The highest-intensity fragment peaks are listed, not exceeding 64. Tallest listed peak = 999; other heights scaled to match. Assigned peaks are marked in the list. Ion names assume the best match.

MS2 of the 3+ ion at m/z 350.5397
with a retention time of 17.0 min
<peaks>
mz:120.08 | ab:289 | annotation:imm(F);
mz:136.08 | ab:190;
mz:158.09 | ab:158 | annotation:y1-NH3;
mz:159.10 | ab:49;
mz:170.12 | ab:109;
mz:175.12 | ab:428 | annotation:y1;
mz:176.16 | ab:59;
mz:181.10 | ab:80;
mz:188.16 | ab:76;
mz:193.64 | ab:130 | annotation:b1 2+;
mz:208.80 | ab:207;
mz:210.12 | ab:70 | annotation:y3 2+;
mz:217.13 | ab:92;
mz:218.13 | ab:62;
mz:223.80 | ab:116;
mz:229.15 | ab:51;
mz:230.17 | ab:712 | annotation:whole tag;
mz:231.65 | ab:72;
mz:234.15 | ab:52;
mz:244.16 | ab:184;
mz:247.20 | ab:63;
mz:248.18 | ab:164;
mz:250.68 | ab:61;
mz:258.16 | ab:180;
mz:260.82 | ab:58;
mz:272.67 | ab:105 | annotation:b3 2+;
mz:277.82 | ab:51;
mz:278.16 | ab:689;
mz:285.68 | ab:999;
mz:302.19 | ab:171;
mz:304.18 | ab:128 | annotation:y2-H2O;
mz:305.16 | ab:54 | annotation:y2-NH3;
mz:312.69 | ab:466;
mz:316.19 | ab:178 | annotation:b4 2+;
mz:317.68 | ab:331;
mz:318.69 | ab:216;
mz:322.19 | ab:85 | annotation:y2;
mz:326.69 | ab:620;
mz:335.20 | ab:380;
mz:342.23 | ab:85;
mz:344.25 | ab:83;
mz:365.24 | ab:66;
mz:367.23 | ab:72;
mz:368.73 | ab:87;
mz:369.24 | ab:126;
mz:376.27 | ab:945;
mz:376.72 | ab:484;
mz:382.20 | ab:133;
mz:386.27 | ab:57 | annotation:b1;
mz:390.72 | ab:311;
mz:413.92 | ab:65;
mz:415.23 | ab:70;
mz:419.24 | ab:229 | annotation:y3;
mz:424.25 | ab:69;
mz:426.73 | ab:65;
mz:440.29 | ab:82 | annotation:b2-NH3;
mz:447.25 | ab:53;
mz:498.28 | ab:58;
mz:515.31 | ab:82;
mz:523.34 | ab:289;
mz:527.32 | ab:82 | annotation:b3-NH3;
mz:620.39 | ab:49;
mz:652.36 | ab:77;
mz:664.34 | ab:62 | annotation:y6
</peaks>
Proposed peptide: [+229.1629]-RASSPFR
Assignment confidence: fairly confident
Next best: none close
Molecular formula: C43[13C]4H77N14[15N]O12 | Monoisotopic mass: 1048.5981 Da | Precursor error: -0.8 ppm | Bond coverage: 5 of 6 | From protein: Nucleolar and coiled-body phosphoprotein 1 (NOLC1, Q14978) | Location: 620-626 | Taxon: Homo sapiens | Precursor neutral mass: 1048.597 Da | Order not shown by the fragments: A2-S3

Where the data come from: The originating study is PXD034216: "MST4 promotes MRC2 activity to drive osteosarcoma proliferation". Taxon: Homo sapiens. Conditions of this sample: strain: SaOS-2; material: osteosarcoma cells; tmt mix: MST4 overexpression and empty vector control, three replicates each. Peptides were produced with trypsin as the protease. Fragmentation was carried out by HCD, with Orbitrap Fusion as the instrument.